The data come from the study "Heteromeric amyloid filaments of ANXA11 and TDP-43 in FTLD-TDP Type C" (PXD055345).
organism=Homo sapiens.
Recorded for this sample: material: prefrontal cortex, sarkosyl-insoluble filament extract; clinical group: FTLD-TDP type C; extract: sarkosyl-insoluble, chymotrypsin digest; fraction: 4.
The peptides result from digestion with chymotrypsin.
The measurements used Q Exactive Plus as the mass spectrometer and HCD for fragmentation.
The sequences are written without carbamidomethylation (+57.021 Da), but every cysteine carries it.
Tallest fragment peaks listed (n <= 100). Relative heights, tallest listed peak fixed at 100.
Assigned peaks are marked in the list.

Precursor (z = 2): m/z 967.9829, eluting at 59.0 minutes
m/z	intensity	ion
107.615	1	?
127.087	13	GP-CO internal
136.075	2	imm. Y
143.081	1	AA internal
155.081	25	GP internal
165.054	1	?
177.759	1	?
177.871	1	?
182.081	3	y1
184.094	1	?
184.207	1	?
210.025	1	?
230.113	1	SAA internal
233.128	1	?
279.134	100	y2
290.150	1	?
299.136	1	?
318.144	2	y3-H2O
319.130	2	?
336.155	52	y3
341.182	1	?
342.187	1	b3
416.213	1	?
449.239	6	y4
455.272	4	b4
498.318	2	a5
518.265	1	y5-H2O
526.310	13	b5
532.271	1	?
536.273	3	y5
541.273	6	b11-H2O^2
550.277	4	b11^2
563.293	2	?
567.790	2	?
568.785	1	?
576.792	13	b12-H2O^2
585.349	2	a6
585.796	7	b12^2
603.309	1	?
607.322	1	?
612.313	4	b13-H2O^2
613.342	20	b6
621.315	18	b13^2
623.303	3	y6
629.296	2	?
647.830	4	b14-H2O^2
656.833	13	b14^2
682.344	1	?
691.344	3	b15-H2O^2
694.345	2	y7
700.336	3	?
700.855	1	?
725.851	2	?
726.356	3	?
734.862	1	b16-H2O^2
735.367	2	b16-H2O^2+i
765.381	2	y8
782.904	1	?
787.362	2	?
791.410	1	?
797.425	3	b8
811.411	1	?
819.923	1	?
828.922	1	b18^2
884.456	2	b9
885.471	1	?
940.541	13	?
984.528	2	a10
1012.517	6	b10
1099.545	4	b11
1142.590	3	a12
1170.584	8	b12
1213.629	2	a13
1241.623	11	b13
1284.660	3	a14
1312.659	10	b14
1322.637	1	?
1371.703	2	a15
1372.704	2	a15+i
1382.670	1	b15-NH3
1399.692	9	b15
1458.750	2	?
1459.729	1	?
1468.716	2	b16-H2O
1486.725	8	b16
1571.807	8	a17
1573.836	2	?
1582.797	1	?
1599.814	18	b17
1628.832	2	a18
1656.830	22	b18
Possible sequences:
- RGQLASPSSQSAAASSLGPY 99%
Elemental formula: C81H131N25O30; Monoisotopic mass: 1933.9494 Da; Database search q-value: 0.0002; Protein's organism: Homo sapiens; Precursor neutral mass: 1933.951 Da